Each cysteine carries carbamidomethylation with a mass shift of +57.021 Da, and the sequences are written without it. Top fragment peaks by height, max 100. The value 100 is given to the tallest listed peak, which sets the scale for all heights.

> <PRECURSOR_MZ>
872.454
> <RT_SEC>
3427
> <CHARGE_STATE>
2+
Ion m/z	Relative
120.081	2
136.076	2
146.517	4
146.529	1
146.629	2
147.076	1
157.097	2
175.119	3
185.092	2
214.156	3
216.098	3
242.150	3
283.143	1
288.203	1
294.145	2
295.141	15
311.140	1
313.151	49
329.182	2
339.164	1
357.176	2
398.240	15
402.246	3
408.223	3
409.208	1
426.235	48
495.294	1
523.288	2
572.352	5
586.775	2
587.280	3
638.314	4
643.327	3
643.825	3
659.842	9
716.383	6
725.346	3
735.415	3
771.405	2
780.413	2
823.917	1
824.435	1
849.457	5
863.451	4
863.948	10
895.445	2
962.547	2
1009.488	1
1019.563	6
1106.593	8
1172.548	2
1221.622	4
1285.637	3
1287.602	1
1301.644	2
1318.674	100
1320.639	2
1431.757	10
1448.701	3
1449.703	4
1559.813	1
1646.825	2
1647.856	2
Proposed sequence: PSQLPDSGLNYGLNIR
Chance of being right: 0.99
Chemical formula: C76H122N22O25
Bond coverage: 13 of 15
Measured neutral mass: 1742.893 Da
Labelled peaks: 136.076 = imm. Y | 157.097 = a2 | 175.119 = y1 | 185.092 = b2 | 214.156 = int(QL-28) | 216.098 = int(SQ) | 242.150 = int(QL) | 288.203 = y2 | 295.141 = b3-18 | 313.151 = b3 | 329.182 = int(SQL) | 398.240 = a4 | 402.246 = y3 | 408.223 = b4-18 | 409.208 = b4-17 | 426.235 = b4 | 495.294 = a5 | 523.288 = b5 | 572.352 = y5 | 638.314 = b6 | 659.842 = y12(2+) | 716.383 = y13(2+) | 725.346 = b7 | 735.415 = y6 | 771.405 = y14-18(2+) | 780.413 = y14(2+) | 849.457 = y7 | 863.451 = parent-18(2+) | 863.948 = parent-17(2+) | 895.445 = b9 | 962.547 = y8 | 1009.488 = b10 | 1019.563 = y9 | 1106.593 = y10 | 1172.548 = b11 | 1221.622 = y11 | 1301.644 = y12-17 | 1318.674 = y12 | 1431.757 = y13 | 1559.813 = y14

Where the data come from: Source organism: Schizosaccharomyces pombe. Experimental condition: strain: h- cwf28-TAP::KanMX4; genotype: Cwf28 C-terminally TAP-tagged; material: tandem affinity purification eluate from cells; treatment: bait: Cwf28-TAP; medium: YE + 5S, 32 °C; extract: tandem affinity purification, tryptic digest. Protein digestion was performed with trypsin. The instrument was LTQ Orbitrap Elite, and the fragmentation method was HCD.